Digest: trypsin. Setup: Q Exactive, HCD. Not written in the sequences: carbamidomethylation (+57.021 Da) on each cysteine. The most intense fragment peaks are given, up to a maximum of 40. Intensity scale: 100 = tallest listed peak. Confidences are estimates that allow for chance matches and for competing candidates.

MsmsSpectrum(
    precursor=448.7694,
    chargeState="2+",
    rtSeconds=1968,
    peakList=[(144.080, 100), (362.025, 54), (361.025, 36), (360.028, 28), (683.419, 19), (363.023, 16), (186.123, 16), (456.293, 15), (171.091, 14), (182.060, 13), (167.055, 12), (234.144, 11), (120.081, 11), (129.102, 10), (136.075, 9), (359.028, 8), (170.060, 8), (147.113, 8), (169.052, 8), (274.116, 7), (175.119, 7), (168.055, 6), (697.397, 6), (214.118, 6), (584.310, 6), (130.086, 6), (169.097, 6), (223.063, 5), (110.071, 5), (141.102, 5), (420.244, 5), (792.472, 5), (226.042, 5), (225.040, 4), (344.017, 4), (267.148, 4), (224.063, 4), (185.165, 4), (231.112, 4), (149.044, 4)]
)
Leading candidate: NVNIPALR
ID confidence: strong
PTMs: none; Formula: C39H69N13O11; Theoretical neutral mass: 895.5240 Da; Precursor error: +0.3 ppm; Explained intensity: 13%; Backbone bonds with an ion: 3 of 7; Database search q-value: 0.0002; Order taken from the database: N1-V2, N3-I4, P5-L7
Ions assigned: y6 683.42, a2 186.12, y4 456.29, y1 175.12, b2 214.12